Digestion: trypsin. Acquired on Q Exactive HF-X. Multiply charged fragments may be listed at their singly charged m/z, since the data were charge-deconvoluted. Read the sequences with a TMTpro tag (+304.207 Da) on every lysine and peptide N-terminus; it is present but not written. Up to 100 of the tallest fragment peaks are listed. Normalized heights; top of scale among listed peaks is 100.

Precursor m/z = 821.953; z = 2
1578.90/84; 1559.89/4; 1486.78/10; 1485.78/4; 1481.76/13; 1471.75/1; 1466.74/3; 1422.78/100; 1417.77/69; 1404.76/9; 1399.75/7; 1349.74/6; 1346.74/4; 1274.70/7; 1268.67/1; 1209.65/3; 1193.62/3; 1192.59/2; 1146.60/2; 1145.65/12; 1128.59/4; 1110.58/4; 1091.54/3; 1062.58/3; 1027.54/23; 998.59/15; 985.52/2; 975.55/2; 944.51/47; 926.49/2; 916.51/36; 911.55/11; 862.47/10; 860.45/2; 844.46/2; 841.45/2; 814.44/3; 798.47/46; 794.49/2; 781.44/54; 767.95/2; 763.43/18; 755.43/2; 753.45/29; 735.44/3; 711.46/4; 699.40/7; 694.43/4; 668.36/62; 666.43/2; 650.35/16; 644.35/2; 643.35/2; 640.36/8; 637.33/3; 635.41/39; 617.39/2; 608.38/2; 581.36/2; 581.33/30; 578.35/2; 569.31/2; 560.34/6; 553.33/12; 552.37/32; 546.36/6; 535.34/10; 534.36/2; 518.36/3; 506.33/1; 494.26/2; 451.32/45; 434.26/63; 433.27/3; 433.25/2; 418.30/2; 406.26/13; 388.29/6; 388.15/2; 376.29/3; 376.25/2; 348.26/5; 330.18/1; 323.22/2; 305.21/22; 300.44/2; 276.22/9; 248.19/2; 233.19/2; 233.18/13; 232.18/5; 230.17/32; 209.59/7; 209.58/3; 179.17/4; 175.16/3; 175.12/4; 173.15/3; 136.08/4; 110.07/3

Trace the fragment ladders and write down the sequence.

A neutral mass of 1641.891 Da follows from the precursor at m/z 821.953 with charge 2+.

From the C-terminus, the y series, with water plus one proton (19.018) as its origin:
y1 451.32: +432.30 = K(+304.21)
y2 552.37: +101.05 = T
y3 699.40: +147.03 = M(+15.99)
y4 862.47: +163.07 = Y
y5 975.55: +113.08 = L/I
y6 1062.58: +87.03 = S
y7 1209.65: +147.07 = F
The gap from the last y ion to the whole peptide (MH+) is 433.25, which corresponds to E with the terminal +304.21

In the b series, reading runs from the N-terminus and begins at a proton (1.007):
b1 434.26: +433.25 = E with the terminal +304.21
b2 581.33: +147.07 = F
b3 668.36: +87.03 = S
b4 781.44: +113.08 = L/I
b5 944.51: +163.07 = Y
b6 1091.54: +147.03 = M(+15.99)
b7 1192.59: +101.05 = T
MH+ less water exceeds the last b ion by 432.30, corresponding to K(+304.21)

The peptide matched here is EFSIYM(ox)TK; its mass is calculated as 1641.893 Da. The masses do not tell L from I, so that choice is not read from the ladders.

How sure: 0.99
Matched peaks:
136.08 → immonium Y
305.21 → whole tag
406.26 → a1
434.26 → b1
451.32 → y1
534.36 → y2-H2O
535.34 → y2-NH3
552.37 → y2
553.33 → a2
581.33 → b2
635.41 → y3-CH4SO
640.36 → a3
650.35 → b3-H2O
668.36 → b3
699.40 → y3
753.45 → a4
763.43 → b4-H2O
781.44 → b4
798.47 → y4-CH4SO
844.46 → y4-H2O
862.47 → y4
911.55 → y5-CH4SO
916.51 → a5
926.49 → b5-H2O
944.51 → b5
975.55 → y5
998.59 → y6-CH4SO
1027.54 → b6-CH4SO
1062.58 → y6
1091.54 → b6
1128.59 → b7-CH4SO
1145.65 → y7-CH4SO
1192.59 → b7
1209.65 → y7